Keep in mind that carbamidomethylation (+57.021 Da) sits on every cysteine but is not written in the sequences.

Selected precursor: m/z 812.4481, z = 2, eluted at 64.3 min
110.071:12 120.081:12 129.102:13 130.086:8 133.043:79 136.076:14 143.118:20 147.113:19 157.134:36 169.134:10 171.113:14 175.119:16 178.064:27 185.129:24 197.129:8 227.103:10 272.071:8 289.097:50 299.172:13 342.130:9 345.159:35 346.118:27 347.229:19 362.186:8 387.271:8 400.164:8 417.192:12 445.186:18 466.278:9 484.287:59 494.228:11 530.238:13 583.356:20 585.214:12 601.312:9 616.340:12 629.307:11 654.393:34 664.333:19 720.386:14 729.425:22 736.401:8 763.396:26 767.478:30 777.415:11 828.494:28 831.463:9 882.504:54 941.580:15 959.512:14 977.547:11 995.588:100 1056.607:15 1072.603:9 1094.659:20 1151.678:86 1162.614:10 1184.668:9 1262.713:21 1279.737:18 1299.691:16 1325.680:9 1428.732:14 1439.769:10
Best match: ALCQGVIDIAVHSLK
P(correct): 99%
PTMs: only the fixed ones; Formula: C71H122N20O21S; Calculated monoisotopic mass: 1622.8814 Da; Error: +0.1 ppm; Bond coverage: 12 of 14; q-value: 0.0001; Protein match: Porphobilinogen deaminase (hemC, A0A857DMG3); Species: Dehalobacter restrictus; Neutral mass: 1622.882 Da; Stretches of unproven order: A1-L2, S13-L14
Peak assignments: 147.113 y1, 347.229 y3, 484.287 y4, 583.356 y5, 654.393 y6, 767.478 y7, 882.504 y8, 995.588 y9, 1094.659 y10, 1151.678 y11, 1279.737 y12, 1439.769 y13, 720.386 y13++, 185.129 b2, 345.159 b3, 530.238 b5, 629.307 b6, 129.102 y1-H2O, 130.086 y1-NH3, 466.278 y4-H2O, 1262.713 y12-NH3, 157.134 a2, 601.312 a6, 143.118 AV-CO internal, 171.113 AV internal, 289.097 CQ internal, 346.118 CQG internal, 445.186 CQGV internal, 110.071 imm(H), 133.043 imm(C(cam))

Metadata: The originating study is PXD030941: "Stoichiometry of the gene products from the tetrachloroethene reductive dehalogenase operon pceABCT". Organism(s): Dehalobacter restrictus. Digestion: trypsin. Fragment spectra were generated by HCD and measured on Orbitrap Exploris 480.